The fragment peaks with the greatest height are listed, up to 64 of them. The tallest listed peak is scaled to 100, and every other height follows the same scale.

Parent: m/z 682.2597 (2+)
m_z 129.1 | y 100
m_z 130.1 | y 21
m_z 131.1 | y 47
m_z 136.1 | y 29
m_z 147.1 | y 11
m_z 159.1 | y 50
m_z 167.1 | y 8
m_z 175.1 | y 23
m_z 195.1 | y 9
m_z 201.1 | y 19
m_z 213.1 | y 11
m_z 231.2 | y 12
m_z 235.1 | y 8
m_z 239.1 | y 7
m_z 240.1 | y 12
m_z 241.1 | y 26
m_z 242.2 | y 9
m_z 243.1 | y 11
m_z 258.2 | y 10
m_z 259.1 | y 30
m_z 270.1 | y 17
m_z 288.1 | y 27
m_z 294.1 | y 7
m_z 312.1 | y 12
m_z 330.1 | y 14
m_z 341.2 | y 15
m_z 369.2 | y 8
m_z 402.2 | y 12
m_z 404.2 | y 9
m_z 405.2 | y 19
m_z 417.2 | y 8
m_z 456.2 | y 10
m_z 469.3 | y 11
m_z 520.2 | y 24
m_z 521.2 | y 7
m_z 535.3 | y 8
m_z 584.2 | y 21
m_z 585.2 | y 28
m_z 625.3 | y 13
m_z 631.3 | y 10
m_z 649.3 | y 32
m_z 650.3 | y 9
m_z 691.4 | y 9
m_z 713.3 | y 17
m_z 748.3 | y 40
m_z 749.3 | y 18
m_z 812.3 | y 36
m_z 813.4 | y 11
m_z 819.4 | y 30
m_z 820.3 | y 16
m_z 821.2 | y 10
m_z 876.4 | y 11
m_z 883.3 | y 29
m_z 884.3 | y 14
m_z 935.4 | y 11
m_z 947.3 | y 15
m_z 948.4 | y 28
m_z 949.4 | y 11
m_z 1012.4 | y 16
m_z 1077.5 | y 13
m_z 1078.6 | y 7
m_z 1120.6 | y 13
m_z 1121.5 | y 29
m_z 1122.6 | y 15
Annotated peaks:
131.1  a2
136.1  immonium Y
159.1  b2
175.1  y1
270.1  b3-H2O
288.1  b3
417.2  b4
469.3  y3
584.2  y4
713.3  y5
876.4  y6
947.3  y7
Best match: SAEEAYEDM[+15.9949]M[+15.9949]R
Chance of being right: 99%
Chemical formula: C53H82N14O24S2 | Error: -1.4 ppm | Share of listed intensity explained: 23% | Taxon: Mus musculus | Precursor neutral mass: 1362.505 Da | Order not fixed by the main ion series: S1-A2

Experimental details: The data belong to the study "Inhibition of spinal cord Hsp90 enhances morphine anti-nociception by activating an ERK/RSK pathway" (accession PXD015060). The sample material stems from Mus musculus. Recorded for this sample: material: spinal cord lysate; extract: SDS-PAGE gel slice, in-gel trypsin digest. Instrument: Orbitrap Fusion Lumos. Low-resolution MS/MS; allow 0.5 m/z on fragment masses.